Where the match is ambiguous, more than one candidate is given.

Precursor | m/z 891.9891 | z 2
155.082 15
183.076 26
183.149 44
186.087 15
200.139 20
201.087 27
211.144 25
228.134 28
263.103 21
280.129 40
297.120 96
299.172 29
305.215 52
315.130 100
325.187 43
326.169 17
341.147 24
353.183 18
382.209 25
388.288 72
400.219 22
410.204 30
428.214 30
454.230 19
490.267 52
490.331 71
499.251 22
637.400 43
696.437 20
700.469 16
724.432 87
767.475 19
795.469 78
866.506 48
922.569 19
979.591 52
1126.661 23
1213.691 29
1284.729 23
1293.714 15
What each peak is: b(3)+ = 315.130, b(3)-H2O+ = 297.120, internal-SFGK[+304.2071] = 724.432, internal-GK[+304.2071] = 490.331, y(6)+ = 979.591, whole tag = 305.215, y(4)+ = 490.267, internal-PI-CO = 183.149, internal-FGK[+304.2071] = 637.400, internal-PIN = 325.187, y(2)+ = 280.129, b(4)+ = 428.214, b(4)-H2O+ = 410.204, internal-ANL = 299.172, y(8)+ = 1213.691, internal-NL = 228.134, b(2)+ = 201.087, b(2)-H2O+ = 183.076, internal-PI = 211.144, y(9)+ = 1284.729, y(7)+ = 1126.661, b(5)+ = 499.251, a(4)+ = 400.219, y(2)-NH3+ = 263.103, internal-NL-CO = 200.139, y(5)+ = 922.569, internal-GK[+304.2071]PI = 700.469, b(10)+ = 1293.714, internal-AN = 186.087
Sequence: EANLAASFGK[+304.2071]PINF, very high, 99%
Elemental formula: C76[13C]7H128N18[15N]2O23
Monoisotopic mass: 1781.9637 Da
Error: -0.0 ppm
Matched intensity: 76%
Source protein: Dihydrolipoyl dehydrogenase, mitochondrial (Dld, Q6P6R2)
Protein positions: 496-509
Species: Rattus norvegicus
Observed mass: 1781.964 Da
Order not shown by the fragments: E1-A2, P11-I12, N13-F14

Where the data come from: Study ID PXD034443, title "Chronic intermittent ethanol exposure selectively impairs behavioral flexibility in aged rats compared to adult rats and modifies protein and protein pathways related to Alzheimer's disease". Sample organism: Rattus norvegicus. Experimental condition: material: hippocampus; time: young adult (8 weeks old at start); tmt mix: ethanol gavage and water gavage rats; fraction: 3. Proteolysis: trypsin. What were the spectra measured on? Q Exactive HF.